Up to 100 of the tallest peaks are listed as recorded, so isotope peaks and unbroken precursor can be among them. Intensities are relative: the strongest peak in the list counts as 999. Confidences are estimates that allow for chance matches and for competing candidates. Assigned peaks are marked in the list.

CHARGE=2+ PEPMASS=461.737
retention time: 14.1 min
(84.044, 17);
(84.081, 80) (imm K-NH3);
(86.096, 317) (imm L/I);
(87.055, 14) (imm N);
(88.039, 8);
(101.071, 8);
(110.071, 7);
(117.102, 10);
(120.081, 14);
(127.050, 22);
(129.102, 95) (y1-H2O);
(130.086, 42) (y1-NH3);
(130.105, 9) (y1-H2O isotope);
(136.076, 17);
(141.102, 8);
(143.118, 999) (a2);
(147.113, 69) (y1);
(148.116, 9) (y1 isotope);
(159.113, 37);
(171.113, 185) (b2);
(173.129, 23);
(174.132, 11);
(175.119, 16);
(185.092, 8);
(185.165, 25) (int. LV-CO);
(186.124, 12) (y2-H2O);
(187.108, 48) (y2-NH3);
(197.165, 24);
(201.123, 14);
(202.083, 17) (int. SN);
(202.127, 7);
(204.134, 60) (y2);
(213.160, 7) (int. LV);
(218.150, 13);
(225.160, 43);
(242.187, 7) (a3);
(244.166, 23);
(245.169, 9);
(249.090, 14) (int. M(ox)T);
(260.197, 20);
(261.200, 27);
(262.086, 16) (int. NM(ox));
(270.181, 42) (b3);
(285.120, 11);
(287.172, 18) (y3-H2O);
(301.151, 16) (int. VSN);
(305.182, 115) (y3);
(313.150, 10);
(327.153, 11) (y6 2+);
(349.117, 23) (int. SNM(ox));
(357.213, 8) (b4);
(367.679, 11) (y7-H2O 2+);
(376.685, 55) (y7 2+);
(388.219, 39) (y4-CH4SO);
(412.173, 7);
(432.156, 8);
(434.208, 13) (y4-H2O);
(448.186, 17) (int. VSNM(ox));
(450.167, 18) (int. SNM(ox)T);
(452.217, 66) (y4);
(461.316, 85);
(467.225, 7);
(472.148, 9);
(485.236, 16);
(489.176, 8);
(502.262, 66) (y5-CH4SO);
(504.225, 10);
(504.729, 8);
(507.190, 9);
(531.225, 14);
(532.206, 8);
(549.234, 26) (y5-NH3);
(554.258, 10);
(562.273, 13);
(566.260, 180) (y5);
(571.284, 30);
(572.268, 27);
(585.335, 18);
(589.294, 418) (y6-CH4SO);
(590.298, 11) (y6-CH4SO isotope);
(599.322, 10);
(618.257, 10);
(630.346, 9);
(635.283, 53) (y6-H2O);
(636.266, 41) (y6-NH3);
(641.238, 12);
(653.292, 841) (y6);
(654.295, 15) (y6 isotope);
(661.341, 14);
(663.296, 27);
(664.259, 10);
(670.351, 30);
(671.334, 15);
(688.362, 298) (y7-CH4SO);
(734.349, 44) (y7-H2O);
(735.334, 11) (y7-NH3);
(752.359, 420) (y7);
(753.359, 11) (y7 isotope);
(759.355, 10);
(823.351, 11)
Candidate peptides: {"GLVSNM(ox)TGK": "99%"}
Modifications: oxidation on M6
Calculated mass: 921.4590 Da
From protein: DUF1995 domain-containing protein (KIW84_057013, A0A9D4X4Q5)
Location: 335-343
Residues the ladder does not order: G1-L2

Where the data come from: The sample analysed here came from Lathyrus oleraceus. Conditions of this sample: material: chloroplast membrane fraction; extract: sucrose gradient membrane fraction, in-gel tryptic digest. Proteins were proteolysed with trypsin. Instrument used: Orbitrap Eclipse.